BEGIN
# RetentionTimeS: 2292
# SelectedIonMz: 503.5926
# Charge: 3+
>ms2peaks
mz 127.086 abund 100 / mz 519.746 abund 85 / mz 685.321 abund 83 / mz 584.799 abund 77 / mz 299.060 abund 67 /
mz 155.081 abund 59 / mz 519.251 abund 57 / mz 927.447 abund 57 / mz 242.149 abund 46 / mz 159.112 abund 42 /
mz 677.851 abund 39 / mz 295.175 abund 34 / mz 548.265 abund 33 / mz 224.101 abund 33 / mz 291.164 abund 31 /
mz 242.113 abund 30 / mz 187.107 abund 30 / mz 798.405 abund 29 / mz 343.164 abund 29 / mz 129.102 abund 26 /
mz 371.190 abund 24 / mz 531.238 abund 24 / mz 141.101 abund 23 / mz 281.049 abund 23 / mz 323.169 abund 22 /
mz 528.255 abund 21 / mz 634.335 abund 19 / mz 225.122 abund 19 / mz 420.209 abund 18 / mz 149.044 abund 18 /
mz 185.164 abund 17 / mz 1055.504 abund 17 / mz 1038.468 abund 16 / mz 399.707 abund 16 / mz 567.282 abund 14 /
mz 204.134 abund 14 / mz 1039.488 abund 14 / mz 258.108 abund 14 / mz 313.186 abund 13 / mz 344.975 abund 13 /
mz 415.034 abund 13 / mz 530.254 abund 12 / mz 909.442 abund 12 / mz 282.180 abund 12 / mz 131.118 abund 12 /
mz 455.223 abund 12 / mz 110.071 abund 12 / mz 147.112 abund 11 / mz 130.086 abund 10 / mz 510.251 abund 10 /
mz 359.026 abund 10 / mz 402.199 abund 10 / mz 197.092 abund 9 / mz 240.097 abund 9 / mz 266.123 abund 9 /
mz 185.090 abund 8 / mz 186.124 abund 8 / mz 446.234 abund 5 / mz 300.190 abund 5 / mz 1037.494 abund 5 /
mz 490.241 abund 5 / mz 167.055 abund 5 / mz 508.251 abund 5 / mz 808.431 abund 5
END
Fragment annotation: 147.112: y(1); 204.134: y(2); 291.164: y(3); 420.209: y(4); 548.265: y(5); 685.321: y(6); 343.164: y(6)++; 798.405: y(7); 399.707: y(7)++; 927.447: y(8); 1055.504: y(9); 528.255: y(9)++; 584.799: y(10)++; 634.335: y(11)++; 677.851: y(12)++; 155.081: b(2); 242.113: b(3); 129.102: y(1)-H2O; 130.086: y(1)-NH3; 186.124: y(2)-H2O; 187.107: y(2)-NH3; 402.199: y(4)-H2O; 530.254: y(5)-H2O; 531.238: y(5)-NH3; 266.123: y(5)-NH3++; 909.442: y(8)-H2O; 455.223: y(8)-H2O++; 1037.494: y(9)-H2O; 519.251: y(9)-H2O++; 519.746: y(9)-NH3++; 224.101: b(3)-H2O; 323.169: b(4)-H2O; 127.086: a(2); 185.090: internal-PS; 240.097: internal-QE-H2O; 242.149: internal-IQ; 258.108: internal-QE; 282.180: internal-SVI-H2O; 300.190: internal-SVI; 371.190: internal-IQE; 508.251: internal-QEIH; 110.071: Imm-H
Likeliest peptide: GPSVIQEIHQESGK - very strong, 99%
Modified residues: none; Calculated monoisotopic mass: 1507.7631 Da; Bond coverage: 12 of 13; From protein: Uncharacterized protein C10orf62 (C10orf62, Q5T681); Species: Homo sapiens; Precursor neutral mass: 1507.756 Da

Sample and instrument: The origin of the sample is Homo sapiens. For these spectra the fragmentation method was HCD.